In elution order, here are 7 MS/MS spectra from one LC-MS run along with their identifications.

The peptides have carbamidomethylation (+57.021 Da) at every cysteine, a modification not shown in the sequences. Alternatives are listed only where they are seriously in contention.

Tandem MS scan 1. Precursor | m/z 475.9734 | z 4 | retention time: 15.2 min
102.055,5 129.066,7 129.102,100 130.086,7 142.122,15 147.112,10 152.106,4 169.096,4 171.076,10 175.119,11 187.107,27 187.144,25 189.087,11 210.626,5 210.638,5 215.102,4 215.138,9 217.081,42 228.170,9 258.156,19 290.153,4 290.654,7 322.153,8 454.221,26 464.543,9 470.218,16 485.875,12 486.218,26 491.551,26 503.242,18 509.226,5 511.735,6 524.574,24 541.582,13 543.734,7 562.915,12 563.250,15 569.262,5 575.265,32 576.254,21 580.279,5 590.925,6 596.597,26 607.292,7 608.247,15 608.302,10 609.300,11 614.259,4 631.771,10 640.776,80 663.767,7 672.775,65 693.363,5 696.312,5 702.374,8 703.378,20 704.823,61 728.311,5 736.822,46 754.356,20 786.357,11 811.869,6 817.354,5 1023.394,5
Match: ITDVKEEDSNRYEM[Oxidation]R (prob. 0.99)
Matched intensity: 53%
Backbone bonds with an ion: 10 of 14
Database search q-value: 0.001
Fragment annotation: immonium E (102.055), y1 (175.119), a2 (187.144), b2 (215.138), y2-CH4SO (258.156), y2 (322.153), y7-CH4SO^2+ (454.221), y7^2+ (486.218), y11^3+ (491.551), y8-CH4SO^2+ (511.735), y12^3+ (524.574), y8^2+ (543.734), y13^3+ (562.915), y13^3+ isotope (563.250), b14^3+ (576.254), y14^3+ (596.597), y4 (614.259), y10-CH4SO^2+ (640.776), y10-H2O^2+ (663.767), y10^2+ (672.775), y11-CH4SO^2+ (704.823), y11-NH3^2+ (728.311), y11^2+ (736.822), y12-CH4SO^2+ (754.356), y12^2+ (786.357)

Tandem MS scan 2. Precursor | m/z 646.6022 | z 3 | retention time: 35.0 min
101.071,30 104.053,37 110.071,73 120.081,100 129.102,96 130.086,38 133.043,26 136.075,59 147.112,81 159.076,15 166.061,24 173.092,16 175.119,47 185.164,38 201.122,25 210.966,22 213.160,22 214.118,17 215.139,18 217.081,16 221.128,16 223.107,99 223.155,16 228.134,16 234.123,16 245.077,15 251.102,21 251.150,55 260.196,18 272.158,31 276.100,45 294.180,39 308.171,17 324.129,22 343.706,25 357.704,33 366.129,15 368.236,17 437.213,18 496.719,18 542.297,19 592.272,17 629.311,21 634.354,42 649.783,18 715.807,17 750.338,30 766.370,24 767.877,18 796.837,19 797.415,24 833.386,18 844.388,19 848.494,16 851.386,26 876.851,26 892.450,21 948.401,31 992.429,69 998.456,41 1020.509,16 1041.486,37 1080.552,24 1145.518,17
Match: ANCYMDCEKYEEAVR (prob. 0.90)
Matched intensity: 14%
Backbone bonds with an ion: 6 of 14
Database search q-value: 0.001
Fragment annotation: immonium M (104.053), immonium C(cam) (133.043), immonium Y (136.075), y1 (175.119), y9^2+ (592.272), y10^2+ (649.783), y6 (766.370), y12^2+ (796.837), y13^2+ (876.851)

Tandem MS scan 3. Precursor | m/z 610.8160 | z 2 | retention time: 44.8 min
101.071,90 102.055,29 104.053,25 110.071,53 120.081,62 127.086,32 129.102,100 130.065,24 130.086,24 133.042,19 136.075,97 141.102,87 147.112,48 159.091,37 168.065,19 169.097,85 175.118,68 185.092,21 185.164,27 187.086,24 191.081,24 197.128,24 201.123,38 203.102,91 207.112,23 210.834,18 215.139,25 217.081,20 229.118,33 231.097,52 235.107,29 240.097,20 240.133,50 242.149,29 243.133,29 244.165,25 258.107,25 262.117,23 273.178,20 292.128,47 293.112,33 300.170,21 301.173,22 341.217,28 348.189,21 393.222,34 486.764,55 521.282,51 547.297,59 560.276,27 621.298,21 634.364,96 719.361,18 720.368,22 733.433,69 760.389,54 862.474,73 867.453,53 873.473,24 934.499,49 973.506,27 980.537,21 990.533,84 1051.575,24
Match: TEQEVLQAFR (prob. 0.99)
Matched intensity: 35%
Backbone bonds with an ion: 7 of 9
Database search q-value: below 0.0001
Fragment annotation: immonium Q (101.071), immonium E (102.055), immonium F (120.081), y1 (175.118), a2 (203.102), b2 (231.097), int. VLQ (341.217), y3 (393.222), y8-H2O^2+ (486.764), y4 (521.282), y5 (634.364), y6 (733.433), y7 (862.474), y8-NH3 (973.506), y8 (990.533)

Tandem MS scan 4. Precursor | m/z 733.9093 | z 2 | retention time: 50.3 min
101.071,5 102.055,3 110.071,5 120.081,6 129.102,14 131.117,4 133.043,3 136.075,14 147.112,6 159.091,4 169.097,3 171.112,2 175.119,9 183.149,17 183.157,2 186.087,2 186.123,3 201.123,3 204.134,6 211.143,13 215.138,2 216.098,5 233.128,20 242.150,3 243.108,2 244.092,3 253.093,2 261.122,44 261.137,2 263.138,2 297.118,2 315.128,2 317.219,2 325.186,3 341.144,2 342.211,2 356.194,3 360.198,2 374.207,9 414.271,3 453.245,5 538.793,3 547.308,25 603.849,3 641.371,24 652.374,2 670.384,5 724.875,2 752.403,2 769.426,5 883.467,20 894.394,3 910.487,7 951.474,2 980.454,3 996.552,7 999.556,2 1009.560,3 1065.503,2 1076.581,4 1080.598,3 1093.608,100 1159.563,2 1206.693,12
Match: YPIPINQPLAGQR (prob. 0.99)
Matched intensity: 74%
Backbone bonds with an ion: 9 of 12
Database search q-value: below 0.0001
Fragment annotation: immonium Q (101.071), immonium Y (136.075), y1 (175.119), int. PI-CO (183.149), int. GQ (186.087), int. PI (211.143), a2 (233.128), int. LAG (242.150), b2-H2O (243.108), b2 (261.122), int. PIN (325.186), b3-H2O (356.194), y3 (360.198), b3 (374.207), b4-H2O (453.245), y10-NH3^2+ (538.793), y10^2+ (547.308), y11^2+ (603.849), y6 (641.371), y12^2+ (652.374), y7-NH3 (752.403), y7 (769.426), y8 (883.467), y9 (996.552), y10-NH3 (1076.581), y10 (1093.608), y11 (1206.693)

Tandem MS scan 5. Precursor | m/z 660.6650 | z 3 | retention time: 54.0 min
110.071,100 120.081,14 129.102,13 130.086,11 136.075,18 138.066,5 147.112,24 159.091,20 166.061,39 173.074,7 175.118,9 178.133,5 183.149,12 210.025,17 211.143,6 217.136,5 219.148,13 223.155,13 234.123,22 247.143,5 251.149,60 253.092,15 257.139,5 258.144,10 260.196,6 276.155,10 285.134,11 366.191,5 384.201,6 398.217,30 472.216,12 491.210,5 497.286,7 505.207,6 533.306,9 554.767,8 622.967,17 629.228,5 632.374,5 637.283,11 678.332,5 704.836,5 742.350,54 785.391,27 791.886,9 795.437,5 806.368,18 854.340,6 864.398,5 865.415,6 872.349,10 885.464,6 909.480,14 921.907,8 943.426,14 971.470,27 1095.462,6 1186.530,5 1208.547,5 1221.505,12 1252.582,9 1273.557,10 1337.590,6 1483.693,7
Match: IHFVPISGWHGDNMLEK (prob. 0.99)
Matched intensity: 61%
Backbone bonds with an ion: 10 of 16
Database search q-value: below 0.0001
Fragment annotation: immonium H (110.071), immonium F (120.081), y1-H2O (129.102), y1-NH3 (130.086), y1 (147.112), immonium W (159.091), int. PI-CO (183.149), int. PI (211.143), int. FV-CO (219.148), a2 (223.155), int. FV (247.143), b2 (251.149), int. HF-CO (257.139), y2-H2O (258.144), y2 (276.155), int. HF (285.134), int. HFV (384.201), b3 (398.217), y8^2+ (472.216), b4 (497.286), y16^3+ (622.967), y11^2+ (637.283), int. PISGWH (678.332), y13^2+ (742.350), y14^2+ (791.886), y7 (806.368), y15^2+ (865.415), y8 (943.426), y10 (1186.530), y11 (1273.557), y13 (1483.693)
Further peaks fit a co-eluting peptide: HDDGFGVGSHWSNFVYR (3+, m/z 660.63): y1 (175.118), b2 (253.092), b6 (629.228), y6 (785.391), b9 (872.349), y7 (971.470), y10 (1252.582)

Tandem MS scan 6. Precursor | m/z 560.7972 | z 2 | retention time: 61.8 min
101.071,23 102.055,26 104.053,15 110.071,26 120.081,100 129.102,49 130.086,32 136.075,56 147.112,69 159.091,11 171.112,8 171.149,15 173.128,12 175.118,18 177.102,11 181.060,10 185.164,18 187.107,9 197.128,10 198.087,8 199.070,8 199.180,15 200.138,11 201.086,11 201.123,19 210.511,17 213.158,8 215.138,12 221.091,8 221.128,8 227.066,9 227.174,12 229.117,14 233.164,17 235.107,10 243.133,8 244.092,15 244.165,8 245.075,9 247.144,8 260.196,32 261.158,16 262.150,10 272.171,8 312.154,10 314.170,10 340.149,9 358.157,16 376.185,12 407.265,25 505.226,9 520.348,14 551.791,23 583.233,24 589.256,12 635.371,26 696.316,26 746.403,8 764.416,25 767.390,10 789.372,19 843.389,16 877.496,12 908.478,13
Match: QDLEDIFIK (prob. 0.99)
Matched intensity: 61%
Backbone bonds with an ion: 7 of 8
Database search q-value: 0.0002
Fragment annotation: a1 (101.071), immonium E (102.055), immonium F (120.081), y1-H2O (129.102), y1-NH3 (130.086), y1 (147.112), int. DL-CO (201.123), int. LE-CO (215.138), b2-NH3 (227.066), int. DL (229.117), int. IF-CO (233.164), int. LE (243.133), b2 (244.092), int. ED (245.075), y2 (260.196), int. IF (261.158), b3-NH3 (340.149), int. DLE (358.157), int. DIF (376.185), y3 (407.265), int. EDIF (505.226), y4 (520.348), prec-H2O^2+ (551.791), b5-H2O (583.233), y5 (635.371), b6-H2O (696.316), y6-H2O (746.403), y6 (764.416), b7-H2O (843.389), y7 (877.496)

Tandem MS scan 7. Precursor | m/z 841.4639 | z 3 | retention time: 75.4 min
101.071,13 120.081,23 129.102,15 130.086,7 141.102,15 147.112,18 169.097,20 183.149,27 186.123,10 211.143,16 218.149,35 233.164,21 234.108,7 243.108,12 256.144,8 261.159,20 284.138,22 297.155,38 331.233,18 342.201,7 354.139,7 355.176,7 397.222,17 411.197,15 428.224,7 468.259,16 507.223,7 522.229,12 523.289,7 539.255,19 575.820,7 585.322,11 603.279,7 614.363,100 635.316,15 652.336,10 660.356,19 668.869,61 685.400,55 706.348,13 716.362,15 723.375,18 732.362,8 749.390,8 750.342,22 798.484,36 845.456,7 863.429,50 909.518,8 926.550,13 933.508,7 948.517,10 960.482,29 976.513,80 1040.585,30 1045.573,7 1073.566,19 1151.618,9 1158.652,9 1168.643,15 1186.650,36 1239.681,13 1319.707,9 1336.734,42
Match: LFMDKDLIPLPAQNQLAPWIAK (prob. 0.99)
Matched intensity: 86%
Backbone bonds with an ion: 18 of 21
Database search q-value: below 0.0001
Fragment annotation: immonium Q (101.071), immonium F (120.081), y1-H2O (129.102), y1-NH3 (130.086), int. PA-CO (141.102), y1 (147.112), int. PA (169.097), int. IP-CO (183.149), int. IP (211.143), y2 (218.149), a2 (233.164), int. QN (243.108), int. PW-CO (256.144), b2 (261.159), int. PW (284.138), int. PAQ (297.155), y3 (331.233), int. DLI (342.201), int. APW (355.176), int. PWI (397.222), int. PAQN (411.197), int. LAPW (468.259), b4 (507.223), int. PAQNQ (539.255), y5 (614.363), b5 (635.316), int. PAQNQL (652.336), y12-NH3^2+ (660.356), y12^2+ (668.869), y6 (685.400), b6 (750.342), y7 (798.484), b7 (863.429), y8-NH3 (909.518), y8 (926.550), a8 (948.517), b8 (976.513), y9 (1040.585), a9 (1045.573), b9 (1073.566), y10-NH3 (1151.618), a10 (1158.652), y10 (1168.643), b10 (1186.650), y11 (1239.681), y12-NH3 (1319.707), y12 (1336.734)

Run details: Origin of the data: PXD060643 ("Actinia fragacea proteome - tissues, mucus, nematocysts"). The sample was sourced from Actinia fragacea. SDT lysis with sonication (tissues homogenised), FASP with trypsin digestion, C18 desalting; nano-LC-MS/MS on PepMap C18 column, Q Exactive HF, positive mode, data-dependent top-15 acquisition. Sample conditions: material: nematocysts; extract: SDT buffer protein extract, trypsin digest. Digestion was done with trypsin. Mass spectrometer: Q Exactive HF.